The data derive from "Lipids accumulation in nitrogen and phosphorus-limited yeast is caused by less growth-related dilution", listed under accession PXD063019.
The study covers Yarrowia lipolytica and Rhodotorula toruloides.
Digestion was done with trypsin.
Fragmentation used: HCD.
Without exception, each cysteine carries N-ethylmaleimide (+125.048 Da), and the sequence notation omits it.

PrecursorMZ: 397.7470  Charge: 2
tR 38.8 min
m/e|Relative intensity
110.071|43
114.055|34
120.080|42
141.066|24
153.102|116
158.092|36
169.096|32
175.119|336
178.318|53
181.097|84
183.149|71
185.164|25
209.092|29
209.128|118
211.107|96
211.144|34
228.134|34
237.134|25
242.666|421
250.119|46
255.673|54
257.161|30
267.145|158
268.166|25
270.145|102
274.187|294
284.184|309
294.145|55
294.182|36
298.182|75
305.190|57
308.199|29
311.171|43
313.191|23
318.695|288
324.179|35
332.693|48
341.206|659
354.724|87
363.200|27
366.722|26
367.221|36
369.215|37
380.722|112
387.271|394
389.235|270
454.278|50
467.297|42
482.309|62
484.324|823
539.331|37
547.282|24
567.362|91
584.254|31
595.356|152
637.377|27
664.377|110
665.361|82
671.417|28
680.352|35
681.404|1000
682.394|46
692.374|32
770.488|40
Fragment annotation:
175.12,y1
274.19,y2
387.27,y3
484.32,y4
242.67,y4^2
567.36,y5
284.18,y5^2
681.40,y6
341.21,y6^2
228.13,b2
311.17,b3
158.09,y1-17
257.16,y2-17
467.30,y4-17
664.38,y6-17
332.69,y6-17^2
211.11,b2-17
294.15,b3-17
389.24,precursor-17^2
153.10,internal-T[Dehydrated]P-28
181.10,internal-T[Dehydrated]P
183.15,internal-PL-28
211.14,internal-PL
294.18,internal-T[Dehydrated]PL
ID: LNT[Dehydrated]PLVR
Conf.: strong, 90%
Mods: dehydration on T3
Calculated mass: 793.4810 Da
Precursor mass error: -2.0 ppm
Matched intensity: 70%
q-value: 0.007
Order not fixed by the main ion series: none